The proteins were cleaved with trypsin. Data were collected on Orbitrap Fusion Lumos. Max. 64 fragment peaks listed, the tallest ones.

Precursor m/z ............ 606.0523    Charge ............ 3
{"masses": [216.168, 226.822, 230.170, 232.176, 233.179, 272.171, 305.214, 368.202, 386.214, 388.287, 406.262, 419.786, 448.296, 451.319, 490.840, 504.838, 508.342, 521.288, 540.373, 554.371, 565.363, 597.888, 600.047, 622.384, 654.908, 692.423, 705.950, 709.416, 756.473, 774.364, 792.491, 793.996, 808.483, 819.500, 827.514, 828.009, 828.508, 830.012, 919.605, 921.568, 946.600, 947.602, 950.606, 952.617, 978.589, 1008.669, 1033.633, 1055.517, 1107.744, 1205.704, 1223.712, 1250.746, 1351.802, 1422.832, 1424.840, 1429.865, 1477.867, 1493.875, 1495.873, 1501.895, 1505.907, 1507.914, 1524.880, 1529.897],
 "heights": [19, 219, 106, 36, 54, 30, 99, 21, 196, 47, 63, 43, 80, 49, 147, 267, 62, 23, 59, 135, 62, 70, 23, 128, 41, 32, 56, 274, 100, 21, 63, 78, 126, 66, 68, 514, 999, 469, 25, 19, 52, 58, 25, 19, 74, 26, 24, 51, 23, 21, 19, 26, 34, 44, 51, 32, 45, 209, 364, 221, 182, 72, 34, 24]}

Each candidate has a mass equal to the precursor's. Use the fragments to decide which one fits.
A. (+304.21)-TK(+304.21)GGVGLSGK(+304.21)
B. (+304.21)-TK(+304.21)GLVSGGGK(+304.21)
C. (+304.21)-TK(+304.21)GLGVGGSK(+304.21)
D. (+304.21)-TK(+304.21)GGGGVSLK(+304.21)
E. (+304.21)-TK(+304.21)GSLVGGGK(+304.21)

The answer is B, (+304.21)-TK(+304.21)GLVSGGGK(+304.21). Matched b and y ions: 10 for A, 18 for B, 10 for C, 8 for D and 12 for E.

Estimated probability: 99%
Fragment annotation: {"y1": 451.319, "y2": 508.342, "y3": 565.363, "y4": 622.384, "y5": 709.416, "y6": 808.483, "y7": 921.568, "y8": 978.589, "y9²⁺": 705.950, "b1": 406.262, "b2²⁺": 419.786, "b3²⁺": 448.296, "b4": 1008.669, "b4²⁺": 504.838, "b5": 1107.744, "b5²⁺": 554.371, "b6²⁺": 597.888, "b8²⁺": 654.908, "precursor-H2O³⁺": 600.047, "whole tag": 305.214}